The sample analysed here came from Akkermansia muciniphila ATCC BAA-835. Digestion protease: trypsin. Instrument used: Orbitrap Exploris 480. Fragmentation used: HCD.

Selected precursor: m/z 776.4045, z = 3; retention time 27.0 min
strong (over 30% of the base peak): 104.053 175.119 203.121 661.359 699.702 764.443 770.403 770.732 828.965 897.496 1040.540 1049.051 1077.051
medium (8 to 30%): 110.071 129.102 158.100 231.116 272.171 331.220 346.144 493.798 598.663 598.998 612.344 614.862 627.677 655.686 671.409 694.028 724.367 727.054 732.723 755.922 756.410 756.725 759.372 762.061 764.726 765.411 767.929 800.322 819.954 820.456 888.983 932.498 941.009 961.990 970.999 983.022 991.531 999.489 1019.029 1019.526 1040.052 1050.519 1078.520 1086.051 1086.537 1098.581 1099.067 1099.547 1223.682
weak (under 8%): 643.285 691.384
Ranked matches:
1. MVDTSHEWIIERTGIVERR	0.99
Chemical formula: C100H163N31O31S | Calculated monoisotopic mass: 2326.1852 Da | Mass error: +2.8 ppm | Intensity explained: 72% | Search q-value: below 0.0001 | Observed mass: 2326.192 Da
Peak assignments: imm(M) 104.053; imm(H) 110.071; y1 175.119; a2 203.121; b2 231.116; y2 331.220; b3 346.144; y8++ 493.798; y10++ 614.862; y16+++ 661.359; y11++ 671.409; y17+++ 699.702; y18+++ 732.723; y12-NH3++ 755.922; y12++ 764.443; precursor-H2O+++ 770.403; precursor-NH3+++ 770.732; b7 800.322; y13-H2O++ 819.954; y13-NH3++ 820.456; y13++ 828.965; y14-NH3++ 888.983; y14++ 897.496; y15-NH3++ 932.498; y15++ 941.009; y16-NH3++ 983.022; y16++ 991.531; y17-H2O++ 1040.052; y17-NH3++ 1040.540; y17++ 1049.051; b18++ 1077.051; y18++ 1098.581